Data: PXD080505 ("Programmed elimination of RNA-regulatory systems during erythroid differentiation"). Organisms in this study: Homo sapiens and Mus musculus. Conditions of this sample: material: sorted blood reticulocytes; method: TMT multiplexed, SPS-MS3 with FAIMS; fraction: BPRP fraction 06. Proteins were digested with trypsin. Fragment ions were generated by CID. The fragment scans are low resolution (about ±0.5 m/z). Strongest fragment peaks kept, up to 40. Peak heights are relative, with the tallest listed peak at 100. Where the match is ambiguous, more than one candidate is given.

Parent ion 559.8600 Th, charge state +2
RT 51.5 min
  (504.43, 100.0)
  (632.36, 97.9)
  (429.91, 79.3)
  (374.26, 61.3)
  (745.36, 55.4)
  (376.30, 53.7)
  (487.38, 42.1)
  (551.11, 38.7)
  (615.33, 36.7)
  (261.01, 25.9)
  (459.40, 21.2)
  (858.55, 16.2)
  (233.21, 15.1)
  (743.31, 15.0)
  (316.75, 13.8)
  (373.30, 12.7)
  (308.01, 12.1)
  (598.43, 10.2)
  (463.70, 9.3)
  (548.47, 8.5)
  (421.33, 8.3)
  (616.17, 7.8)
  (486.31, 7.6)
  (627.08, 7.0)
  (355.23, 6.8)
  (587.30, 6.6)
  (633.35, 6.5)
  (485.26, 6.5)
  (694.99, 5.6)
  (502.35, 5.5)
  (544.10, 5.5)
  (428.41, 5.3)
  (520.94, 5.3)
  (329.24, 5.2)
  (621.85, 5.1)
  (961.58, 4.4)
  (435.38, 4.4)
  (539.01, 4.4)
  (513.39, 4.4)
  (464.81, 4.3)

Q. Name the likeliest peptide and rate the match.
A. FLLLQQK[TMT6plex]
Confidence: 0.99

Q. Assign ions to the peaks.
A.
y1	376.30
y2	504.43
y3	632.36
y4	745.36
y4²⁺	373.30
y5	858.55
y5²⁺	429.91
b2	261.01
b3	374.26
b4	487.38
b5	615.33
b6	743.31
b5-NH3	598.43
a2	233.21
a4	459.40
a5	587.30
parent-H2O²⁺	551.11
b5 M+1	616.17
y3 M+1	633.35

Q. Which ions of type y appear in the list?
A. y1, y2, y3, y4 and y5.